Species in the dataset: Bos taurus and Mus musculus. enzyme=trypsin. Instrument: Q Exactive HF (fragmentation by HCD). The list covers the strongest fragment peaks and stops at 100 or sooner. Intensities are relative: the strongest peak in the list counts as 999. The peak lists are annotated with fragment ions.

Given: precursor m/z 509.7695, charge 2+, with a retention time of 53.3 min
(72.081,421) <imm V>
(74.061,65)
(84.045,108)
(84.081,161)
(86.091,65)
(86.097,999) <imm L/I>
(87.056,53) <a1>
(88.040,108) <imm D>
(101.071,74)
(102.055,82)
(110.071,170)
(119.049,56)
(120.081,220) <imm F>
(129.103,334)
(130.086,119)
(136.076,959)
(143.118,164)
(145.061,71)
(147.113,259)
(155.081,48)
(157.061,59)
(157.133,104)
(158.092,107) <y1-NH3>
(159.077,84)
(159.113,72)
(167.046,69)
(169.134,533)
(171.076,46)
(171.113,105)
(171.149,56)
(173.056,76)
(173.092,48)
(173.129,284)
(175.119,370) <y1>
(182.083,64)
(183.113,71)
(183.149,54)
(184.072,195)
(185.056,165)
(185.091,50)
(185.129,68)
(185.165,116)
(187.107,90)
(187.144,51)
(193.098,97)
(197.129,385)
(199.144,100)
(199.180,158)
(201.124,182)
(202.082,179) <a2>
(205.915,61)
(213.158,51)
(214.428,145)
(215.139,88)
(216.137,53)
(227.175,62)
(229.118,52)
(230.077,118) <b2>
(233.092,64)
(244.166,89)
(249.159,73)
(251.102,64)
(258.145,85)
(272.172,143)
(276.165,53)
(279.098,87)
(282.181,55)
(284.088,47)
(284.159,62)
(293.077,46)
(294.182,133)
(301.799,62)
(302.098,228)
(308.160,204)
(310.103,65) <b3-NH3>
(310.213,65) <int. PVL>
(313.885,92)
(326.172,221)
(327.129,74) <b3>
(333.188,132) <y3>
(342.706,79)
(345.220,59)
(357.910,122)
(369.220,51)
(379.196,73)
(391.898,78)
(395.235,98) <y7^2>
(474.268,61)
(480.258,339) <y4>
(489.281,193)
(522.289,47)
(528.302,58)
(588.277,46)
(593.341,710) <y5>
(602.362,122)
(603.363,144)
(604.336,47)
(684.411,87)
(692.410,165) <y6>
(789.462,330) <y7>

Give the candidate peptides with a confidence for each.
NDPVLFASR
Match probability: 99%
Could also be: none close

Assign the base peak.
For m/z 86.097, the assignment is imm L/I: the immonium ion of leucine or isoleucine.

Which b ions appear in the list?
b2 and b3.